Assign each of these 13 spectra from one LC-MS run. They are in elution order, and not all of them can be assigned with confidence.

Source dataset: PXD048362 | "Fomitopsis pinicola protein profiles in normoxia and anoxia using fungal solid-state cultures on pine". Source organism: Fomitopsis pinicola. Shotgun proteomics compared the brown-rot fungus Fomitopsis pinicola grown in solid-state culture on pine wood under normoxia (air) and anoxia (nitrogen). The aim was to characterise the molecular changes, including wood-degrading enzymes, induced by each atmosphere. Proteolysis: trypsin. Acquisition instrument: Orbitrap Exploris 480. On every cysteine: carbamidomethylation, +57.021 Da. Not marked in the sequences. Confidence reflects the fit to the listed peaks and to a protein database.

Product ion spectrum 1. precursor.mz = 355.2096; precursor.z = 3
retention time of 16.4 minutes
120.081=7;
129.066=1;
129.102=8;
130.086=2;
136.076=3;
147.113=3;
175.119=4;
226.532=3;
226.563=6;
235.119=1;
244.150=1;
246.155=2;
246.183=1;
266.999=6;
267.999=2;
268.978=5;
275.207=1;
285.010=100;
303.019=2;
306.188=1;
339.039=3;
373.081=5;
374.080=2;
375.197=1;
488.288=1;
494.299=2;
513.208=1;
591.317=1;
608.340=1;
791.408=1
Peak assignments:
m/z 147.113: y1
m/z 275.207: y2
m/z 244.150: y4(2+)
m/z 306.188: y8(3+)
m/z 129.102: y1-18
m/z 130.086: y1-17
m/z 120.081: imm F
Likeliest peptide: FKLSTPDKK (0.65)

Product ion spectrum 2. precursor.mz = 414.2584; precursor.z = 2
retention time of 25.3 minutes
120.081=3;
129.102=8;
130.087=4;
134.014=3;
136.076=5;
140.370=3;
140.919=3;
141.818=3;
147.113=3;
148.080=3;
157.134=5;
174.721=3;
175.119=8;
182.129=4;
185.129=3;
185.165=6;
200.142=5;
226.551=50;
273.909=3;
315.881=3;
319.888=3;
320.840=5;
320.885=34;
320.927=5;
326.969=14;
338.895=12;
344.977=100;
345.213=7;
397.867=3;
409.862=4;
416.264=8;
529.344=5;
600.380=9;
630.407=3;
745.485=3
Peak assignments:
m/z 175.119: y1
m/z 416.264: y4
m/z 529.344: y5
m/z 600.380: y6
m/z 200.142: a2
Likeliest peptide: QVAIAAVR (0.80)

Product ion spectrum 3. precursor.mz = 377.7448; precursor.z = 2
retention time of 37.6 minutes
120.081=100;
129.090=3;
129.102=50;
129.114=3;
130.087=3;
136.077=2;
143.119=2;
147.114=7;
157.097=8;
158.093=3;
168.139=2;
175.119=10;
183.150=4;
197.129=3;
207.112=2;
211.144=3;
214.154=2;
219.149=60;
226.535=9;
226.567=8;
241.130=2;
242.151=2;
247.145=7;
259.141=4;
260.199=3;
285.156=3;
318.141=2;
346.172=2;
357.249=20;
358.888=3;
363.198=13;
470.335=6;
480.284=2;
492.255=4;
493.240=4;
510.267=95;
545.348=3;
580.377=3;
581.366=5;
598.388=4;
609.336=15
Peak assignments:
m/z 147.114: y1
m/z 260.199: y2
m/z 357.249: y3
m/z 470.335: y4
m/z 598.388: y5
m/z 157.097: b2
m/z 285.156: b3
m/z 130.087: y1-17
m/z 581.366: y5-17
m/z 129.102: a2
Likeliest peptide: GVQLPLK (0.80)

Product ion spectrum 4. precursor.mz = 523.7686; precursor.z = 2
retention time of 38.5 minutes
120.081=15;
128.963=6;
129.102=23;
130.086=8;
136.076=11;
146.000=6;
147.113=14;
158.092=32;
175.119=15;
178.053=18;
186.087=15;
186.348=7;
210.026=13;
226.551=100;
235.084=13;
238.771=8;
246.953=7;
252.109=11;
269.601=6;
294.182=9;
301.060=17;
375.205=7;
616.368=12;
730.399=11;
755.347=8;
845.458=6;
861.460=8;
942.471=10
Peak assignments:
m/z 147.113: y1
m/z 616.368: y5
m/z 730.399: y6
m/z 861.460: y7
m/z 186.087: b2
m/z 129.102: y1-18
m/z 130.086: y1-17
m/z 158.092: a2
Likeliest peptide: NAMNLENLK (0.90)
Mods: none; Matched intensity: 29%; Order taken from the database: N1-A2, L5-L8

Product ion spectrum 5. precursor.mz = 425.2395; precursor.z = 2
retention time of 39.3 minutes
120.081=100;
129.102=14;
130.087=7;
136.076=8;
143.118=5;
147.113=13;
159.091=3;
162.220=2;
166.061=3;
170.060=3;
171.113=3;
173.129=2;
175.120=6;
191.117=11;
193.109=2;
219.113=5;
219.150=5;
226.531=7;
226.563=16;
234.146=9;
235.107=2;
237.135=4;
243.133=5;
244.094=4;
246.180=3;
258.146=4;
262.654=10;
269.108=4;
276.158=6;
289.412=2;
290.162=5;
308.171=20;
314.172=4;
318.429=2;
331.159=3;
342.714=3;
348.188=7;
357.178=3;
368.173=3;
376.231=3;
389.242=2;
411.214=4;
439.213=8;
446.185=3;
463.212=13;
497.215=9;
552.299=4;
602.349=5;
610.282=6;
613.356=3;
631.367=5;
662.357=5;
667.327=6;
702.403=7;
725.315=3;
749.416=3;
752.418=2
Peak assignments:
m/z 147.113: y1
m/z 276.158: y2
m/z 389.242: y3
m/z 631.367: y5
m/z 702.403: y6
m/z 219.113: b2
m/z 129.102: y1-18
m/z 130.087: y1-17
m/z 258.146: y2-18
m/z 613.356: y5-18
m/z 191.117: a2
m/z 243.133: internal-EL
m/z 314.172: internal-AEL
m/z 120.081: imm F
Likeliest peptide: FAELIEK (0.75)
Apparently also in the isolation window: AVHMLDFDNSK, charge 3, m/z 426.20; its peaks: b2 171.113, y2 234.146, b3 308.171, y3 348.188, b4 439.213, y4 463.212, b5 552.299, y5 610.282, b6 667.327, y6 725.315

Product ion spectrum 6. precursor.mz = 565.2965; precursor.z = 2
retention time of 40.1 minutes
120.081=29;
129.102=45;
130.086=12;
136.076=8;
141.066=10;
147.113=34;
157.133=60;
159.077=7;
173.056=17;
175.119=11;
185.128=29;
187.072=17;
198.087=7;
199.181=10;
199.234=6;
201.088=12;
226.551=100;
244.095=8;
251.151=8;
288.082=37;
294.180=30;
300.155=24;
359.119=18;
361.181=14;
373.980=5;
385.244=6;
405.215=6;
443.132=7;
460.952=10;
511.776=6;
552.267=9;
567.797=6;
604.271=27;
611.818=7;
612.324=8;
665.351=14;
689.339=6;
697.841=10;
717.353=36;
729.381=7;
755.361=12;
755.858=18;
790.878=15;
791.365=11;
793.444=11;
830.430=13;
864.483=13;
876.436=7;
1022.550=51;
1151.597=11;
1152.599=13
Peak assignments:
m/z 175.119: y1
m/z 361.181: y3
m/z 604.271: y6
m/z 717.353: y7
m/z 830.430: y8
m/z 187.072: b2
m/z 300.155: b3
m/z 159.077: a2
Likeliest peptide: ADIIIGADGER (0.90)
Mods: none; Matched intensity: 17%; Order taken from the database: A1-D2, G6-D8, G9-E10
Apparently also in the isolation window: IADGDAEGTAKLEEFK, charge 3, m/z 565.28; its peaks: y1 147.113, b2 185.128, y2 294.180, y4 552.267, y5 665.351, y6 793.444, y7 864.483, y9 1022.550, y10 1151.597

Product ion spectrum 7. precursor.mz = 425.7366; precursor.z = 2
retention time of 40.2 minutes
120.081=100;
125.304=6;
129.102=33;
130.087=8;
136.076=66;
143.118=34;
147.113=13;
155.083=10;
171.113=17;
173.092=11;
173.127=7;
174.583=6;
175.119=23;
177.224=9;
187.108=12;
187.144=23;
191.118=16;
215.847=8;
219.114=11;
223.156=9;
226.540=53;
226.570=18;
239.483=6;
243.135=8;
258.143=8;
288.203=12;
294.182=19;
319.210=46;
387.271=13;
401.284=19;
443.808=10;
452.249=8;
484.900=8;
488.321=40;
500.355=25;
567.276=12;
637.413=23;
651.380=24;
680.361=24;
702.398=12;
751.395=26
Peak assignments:
m/z 147.113: y1
m/z 294.182: y2
m/z 452.249: y4
m/z 567.276: y5
m/z 680.361: y6
m/z 751.395: y7
m/z 171.113: b2
m/z 129.102: y1-18
m/z 130.087: y1-17
m/z 143.118: a2
m/z 120.081: imm F
Likeliest peptide: VALDSAFK (0.95)
Mods: none; Matched intensity: 35%; Order taken from the database: S5-A6

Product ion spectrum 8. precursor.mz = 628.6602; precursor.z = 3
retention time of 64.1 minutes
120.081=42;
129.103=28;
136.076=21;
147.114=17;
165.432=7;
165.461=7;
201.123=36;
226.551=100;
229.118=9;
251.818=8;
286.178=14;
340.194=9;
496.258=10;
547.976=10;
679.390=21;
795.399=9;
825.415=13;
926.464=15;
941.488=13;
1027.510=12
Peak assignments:
m/z 147.114: y1
m/z 679.390: y6
m/z 340.194: y6(2+)
m/z 941.488: y8
m/z 229.118: b2
m/z 129.103: y1-18
m/z 926.464: b8-17
m/z 201.123: a2
m/z 120.081: imm F
Likeliest peptide: DIKPDNFLFDPQGHIK (0.90)
Mods: none; Matched intensity: 47%; Order taken from the database: D1-I2, K3-L8, F9-D10, P11-I15

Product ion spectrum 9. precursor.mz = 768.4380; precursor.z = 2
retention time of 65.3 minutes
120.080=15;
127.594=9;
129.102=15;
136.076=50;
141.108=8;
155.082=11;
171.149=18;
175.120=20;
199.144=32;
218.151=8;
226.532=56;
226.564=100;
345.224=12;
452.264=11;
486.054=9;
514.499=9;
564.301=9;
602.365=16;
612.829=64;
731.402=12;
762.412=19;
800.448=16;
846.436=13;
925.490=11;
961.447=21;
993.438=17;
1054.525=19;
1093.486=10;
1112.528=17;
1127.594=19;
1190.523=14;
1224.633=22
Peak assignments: no ion series assigned
Likeliest peptide: none found
Some peaks fit a peptide that may have been co-isolated: YRVETLYEGPMDDESAVGIR, charge 3, m/z 767.37; its peaks: y1 175.120, y3 345.224, y6 602.365, y7 731.402, b6 762.412, y8 846.436, b8 1054.525

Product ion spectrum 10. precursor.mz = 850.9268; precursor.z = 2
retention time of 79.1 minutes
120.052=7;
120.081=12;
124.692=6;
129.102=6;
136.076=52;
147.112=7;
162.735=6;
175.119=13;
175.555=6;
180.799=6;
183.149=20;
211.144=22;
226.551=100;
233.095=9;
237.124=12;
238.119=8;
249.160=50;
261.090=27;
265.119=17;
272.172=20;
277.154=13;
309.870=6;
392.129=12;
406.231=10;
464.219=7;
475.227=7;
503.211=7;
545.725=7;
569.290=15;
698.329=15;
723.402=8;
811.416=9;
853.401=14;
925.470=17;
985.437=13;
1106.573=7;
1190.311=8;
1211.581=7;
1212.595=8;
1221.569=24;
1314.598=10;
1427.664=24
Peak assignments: no ion series assigned
Likeliest peptide: no peptide assigned

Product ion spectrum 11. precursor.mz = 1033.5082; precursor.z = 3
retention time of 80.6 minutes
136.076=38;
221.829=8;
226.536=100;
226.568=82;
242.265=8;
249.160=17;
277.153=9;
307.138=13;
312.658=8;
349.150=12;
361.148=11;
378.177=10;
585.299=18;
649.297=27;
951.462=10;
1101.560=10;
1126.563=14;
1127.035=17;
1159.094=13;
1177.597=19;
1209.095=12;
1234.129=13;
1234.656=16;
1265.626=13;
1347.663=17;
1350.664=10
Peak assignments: no ion series assigned
Likeliest peptide: no reliable match

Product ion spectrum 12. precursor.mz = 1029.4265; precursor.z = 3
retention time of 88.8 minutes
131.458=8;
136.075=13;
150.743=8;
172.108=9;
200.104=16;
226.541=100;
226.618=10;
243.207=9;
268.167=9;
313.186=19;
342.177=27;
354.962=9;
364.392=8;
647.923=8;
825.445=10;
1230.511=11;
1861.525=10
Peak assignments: no ion series assigned
Likeliest peptide: no reliable match

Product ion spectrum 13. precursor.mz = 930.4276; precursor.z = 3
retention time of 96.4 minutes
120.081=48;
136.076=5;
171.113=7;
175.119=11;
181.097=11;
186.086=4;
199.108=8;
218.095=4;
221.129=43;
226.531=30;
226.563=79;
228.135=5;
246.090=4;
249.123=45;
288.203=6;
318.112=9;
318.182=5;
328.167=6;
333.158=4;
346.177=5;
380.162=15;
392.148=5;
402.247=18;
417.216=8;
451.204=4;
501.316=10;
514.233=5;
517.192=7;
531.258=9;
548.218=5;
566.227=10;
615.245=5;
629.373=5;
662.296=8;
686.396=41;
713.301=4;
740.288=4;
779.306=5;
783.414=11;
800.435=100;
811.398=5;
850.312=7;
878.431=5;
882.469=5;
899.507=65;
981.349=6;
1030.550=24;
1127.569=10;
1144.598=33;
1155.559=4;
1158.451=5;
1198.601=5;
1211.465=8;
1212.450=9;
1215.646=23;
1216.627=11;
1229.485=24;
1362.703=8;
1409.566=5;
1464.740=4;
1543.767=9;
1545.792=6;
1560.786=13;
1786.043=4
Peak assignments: no ion series assigned
Likeliest peptide: unknown